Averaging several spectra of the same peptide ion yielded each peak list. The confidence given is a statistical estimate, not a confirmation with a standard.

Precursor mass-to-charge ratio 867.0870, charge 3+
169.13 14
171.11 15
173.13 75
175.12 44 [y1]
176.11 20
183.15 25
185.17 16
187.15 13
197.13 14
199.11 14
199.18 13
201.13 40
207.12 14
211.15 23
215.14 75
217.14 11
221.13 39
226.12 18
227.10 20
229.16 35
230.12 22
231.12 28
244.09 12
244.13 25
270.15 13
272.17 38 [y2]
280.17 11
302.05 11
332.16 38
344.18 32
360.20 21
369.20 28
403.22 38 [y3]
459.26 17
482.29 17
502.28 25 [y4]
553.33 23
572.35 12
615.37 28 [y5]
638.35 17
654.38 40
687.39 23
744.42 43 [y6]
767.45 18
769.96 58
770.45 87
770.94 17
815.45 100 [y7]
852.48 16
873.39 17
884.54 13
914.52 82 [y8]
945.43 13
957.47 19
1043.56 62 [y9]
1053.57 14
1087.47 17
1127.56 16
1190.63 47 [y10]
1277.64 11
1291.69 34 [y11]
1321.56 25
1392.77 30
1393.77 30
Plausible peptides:
1) QC[Carbamidomethyl]LVC[Carbamidomethyl]NERFTTFEVAELVMPR - high
Formula: C112H179N31O34S3 | Monoisotopic mass: 2598.2393 Da | Explained intensity: 30% | Source protein: Transcriptional repressor NrdR (nrdR, P0A8D0) | Position in protein: 30-50

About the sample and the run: This sample is of Escherichia coli origin. The method of fragmentation was HCD.